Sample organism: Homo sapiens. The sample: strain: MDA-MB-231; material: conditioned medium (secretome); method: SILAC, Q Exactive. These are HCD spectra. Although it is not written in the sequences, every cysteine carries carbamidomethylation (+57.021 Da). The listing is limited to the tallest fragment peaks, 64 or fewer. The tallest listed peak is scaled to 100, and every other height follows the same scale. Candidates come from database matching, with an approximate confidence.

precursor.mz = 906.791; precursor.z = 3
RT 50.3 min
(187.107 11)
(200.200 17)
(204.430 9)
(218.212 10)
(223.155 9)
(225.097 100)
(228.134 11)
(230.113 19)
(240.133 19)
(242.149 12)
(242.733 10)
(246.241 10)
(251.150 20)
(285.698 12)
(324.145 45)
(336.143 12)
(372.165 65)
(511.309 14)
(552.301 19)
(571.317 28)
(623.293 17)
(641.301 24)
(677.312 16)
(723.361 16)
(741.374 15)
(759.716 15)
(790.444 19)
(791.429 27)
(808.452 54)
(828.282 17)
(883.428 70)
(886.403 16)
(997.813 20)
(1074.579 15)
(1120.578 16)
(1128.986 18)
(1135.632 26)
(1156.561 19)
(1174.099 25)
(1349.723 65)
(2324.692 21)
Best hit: HSFPATLETQEQDVDLVQKYLEK
Confidence: 0.90
Modified residues: none
Chemical formula: C121H188N30O41
Matched intensity: 57%
Backbone bonds with an ion: 8 of 22
Source protein: Interstitial collagenase (MMP1, P03956)
Precursor neutral mass: 2717.351 Da
Peak labels:
(187.107 11) "unassigned"
(200.200 17) "unassigned"
(204.430 9) "unassigned"
(218.212 10) "unassigned"
(223.155 9) "unassigned"
(225.097 100) "b_2+"
(228.134 11) "int VQ"
(230.113 19) "int TQ"
(240.133 19) "unassigned"
(242.149 12) "unassigned"
(242.733 10) "unassigned"
(246.241 10) "unassigned"
(251.150 20) "unassigned"
(285.698 12) "unassigned"
(324.145 45) "unassigned"
(336.143 12) "unassigned"
(372.165 65) "b_3+"
(511.309 14) "unassigned"
(552.301 19) "y_4+"
(571.317 28) "unassigned"
(623.293 17) "b_6-H2O+"
(641.301 24) "b_6+"
(677.312 16) "unassigned"
(723.361 16) "unassigned"
(741.374 15) "unassigned"
(759.716 15) "unassigned"
(790.444 19) "y_6-H2O+"
(791.429 27) "y_6-NH3+"
(808.452 54) "y_6+"
(828.282 17) "unassigned"
(883.428 70) "b_8+"
(886.403 16) "unassigned"
(997.813 20) "unassigned"
(1074.579 15) "unassigned"
(1120.578 16) "unassigned"
(1128.986 18) "unassigned"
(1135.632 26) "y_9+"
(1156.561 19) "b_20-H2O++"
(1174.099 25) "y_20++"
(1349.723 65) "y_11+"
(2324.692 21) "unassigned"